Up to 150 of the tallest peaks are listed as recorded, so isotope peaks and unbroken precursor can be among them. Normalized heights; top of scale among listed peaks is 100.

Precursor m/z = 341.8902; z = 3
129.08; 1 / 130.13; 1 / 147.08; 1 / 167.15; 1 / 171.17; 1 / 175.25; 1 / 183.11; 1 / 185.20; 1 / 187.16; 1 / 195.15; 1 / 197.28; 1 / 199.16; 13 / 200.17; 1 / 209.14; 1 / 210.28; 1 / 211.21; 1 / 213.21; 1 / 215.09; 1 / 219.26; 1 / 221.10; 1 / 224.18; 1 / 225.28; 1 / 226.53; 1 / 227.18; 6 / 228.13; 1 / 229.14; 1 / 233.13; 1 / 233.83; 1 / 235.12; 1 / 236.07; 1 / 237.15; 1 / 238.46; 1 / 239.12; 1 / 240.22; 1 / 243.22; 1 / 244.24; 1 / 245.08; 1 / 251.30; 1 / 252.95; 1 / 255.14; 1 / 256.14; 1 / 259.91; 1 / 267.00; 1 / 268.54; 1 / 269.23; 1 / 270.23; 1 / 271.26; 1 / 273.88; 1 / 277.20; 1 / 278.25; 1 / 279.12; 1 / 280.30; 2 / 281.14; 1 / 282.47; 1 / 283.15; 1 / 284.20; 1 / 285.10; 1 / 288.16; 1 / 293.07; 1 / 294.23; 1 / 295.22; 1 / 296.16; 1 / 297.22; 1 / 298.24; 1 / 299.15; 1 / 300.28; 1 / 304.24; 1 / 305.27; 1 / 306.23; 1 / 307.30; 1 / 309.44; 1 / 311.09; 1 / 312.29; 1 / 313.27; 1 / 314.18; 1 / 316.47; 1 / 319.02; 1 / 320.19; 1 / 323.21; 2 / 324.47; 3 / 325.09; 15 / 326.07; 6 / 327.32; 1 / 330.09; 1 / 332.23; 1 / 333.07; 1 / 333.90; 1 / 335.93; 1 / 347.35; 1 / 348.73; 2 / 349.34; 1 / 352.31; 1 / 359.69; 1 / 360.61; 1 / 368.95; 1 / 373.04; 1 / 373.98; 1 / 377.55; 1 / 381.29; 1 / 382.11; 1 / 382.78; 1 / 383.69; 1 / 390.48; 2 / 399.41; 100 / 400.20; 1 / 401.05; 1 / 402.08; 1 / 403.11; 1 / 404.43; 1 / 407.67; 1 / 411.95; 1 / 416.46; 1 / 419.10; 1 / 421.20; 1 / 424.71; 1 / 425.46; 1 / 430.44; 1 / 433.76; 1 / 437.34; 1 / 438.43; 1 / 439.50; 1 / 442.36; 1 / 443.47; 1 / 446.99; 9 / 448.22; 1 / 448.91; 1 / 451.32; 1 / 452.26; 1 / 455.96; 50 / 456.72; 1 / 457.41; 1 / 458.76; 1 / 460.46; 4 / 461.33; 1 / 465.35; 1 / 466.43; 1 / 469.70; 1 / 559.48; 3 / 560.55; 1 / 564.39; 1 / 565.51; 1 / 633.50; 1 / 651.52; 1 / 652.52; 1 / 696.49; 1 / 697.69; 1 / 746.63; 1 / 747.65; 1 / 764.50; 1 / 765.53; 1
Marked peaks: {"199.16": "a2+", "227.18": "b2+", "280.30": "y5++", "348.73": "y6++", "399.41": "y7++", "446.99": "y8-H2O++", "455.96": "y8++", "460.46": "y4+", "461.33": "y4+ iso1", "559.48": "y5+", "560.55": "y5+ iso1"}
Best hit: LLTHVLSLK (prob. 0.99)
Formula: C48H86N12O12 | Bond coverage: 5 of 8 | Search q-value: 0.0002 | Neutral mass: 1022.649 Da

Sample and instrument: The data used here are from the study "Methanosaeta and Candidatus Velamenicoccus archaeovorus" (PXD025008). Sample conditions: run type: fraction series; organism: Methanosaeta and Candidatus Velamenicoccus archaeovorus (enrichment culture); material: cells; medium: methanogenic medium with limonene as carbon source; extract: 10 000 S pellet (10kS cells); fraction: gel slice 04. For digestion, trypsin was used. For these measurements the instrument was LTQ Orbitrap Velos and fragmentation was done by CID. Fragment masses are of low resolution, good to about 0.5 m/z.